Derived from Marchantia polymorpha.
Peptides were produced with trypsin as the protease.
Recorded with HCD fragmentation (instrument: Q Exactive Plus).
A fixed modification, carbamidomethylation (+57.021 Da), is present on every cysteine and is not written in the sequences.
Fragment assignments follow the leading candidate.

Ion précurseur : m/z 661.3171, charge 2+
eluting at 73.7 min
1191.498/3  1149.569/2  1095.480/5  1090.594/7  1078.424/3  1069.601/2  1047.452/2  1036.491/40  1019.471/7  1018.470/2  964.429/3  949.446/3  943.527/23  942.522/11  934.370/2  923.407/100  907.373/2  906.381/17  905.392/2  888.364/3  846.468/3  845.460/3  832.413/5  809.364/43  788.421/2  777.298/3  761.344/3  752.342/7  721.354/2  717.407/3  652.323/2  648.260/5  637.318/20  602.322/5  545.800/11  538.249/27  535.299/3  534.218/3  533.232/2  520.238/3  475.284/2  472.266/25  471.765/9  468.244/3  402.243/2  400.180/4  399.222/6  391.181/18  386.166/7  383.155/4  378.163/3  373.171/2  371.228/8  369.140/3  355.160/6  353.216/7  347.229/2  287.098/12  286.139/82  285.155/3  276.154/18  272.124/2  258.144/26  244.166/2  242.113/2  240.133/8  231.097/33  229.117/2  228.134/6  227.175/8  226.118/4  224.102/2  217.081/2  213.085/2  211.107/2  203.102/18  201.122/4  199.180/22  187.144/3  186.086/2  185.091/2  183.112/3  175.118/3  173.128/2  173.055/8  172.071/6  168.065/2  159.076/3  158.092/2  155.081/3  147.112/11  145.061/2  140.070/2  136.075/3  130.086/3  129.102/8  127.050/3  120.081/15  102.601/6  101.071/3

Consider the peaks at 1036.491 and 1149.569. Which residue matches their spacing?
The peaks are 113.078 apart, matching leucine or isoleucine (L/I) with residue mass 113.084.

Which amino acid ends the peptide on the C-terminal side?
Lysine, written K.

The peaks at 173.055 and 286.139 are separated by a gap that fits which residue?
The interval measures 113.084 and matches leucine or isoleucine (L/I), residue mass 113.084.

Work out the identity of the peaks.
120.081	immonium F
129.102	y1-18
130.086	y1-17
145.061	a2
147.112	y1
172.071	int. NG
173.055	b2
199.180	int. II-28
201.122	int. DI-28
227.175	int. II
228.134	int. IN
229.117	int. DI
258.144	a3
272.124	int. GDV
276.154	y2
285.155	int. ING
286.139	b3
287.098	int. NGD
371.228	a4
373.171	y3-18
386.166	int. NGDV
391.181	y3
399.222	b4
400.180	int. INGD
520.238	y4-18
538.249	y4
637.318	y5
752.342	y6
809.364	y7
905.392	y8-18
906.381	y8-17
923.407	y8
1019.471	y9-17
1036.491	y9
1149.569	y10

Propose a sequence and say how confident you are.
GDIINGDVFDEK
Probability: 0.99

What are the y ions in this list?
y1, y2, y3, y4, y5, y6, y7, y8, y9 and y10.

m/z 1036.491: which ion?
m/z 1036.491 is identified as y9, representing the last 9 residues (INGDVFDEK), charge 1+.

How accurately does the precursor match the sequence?
With a calculated m/z of 661.3172, the error comes to -0.1 ppm.

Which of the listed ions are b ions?
b2, b3 and b4.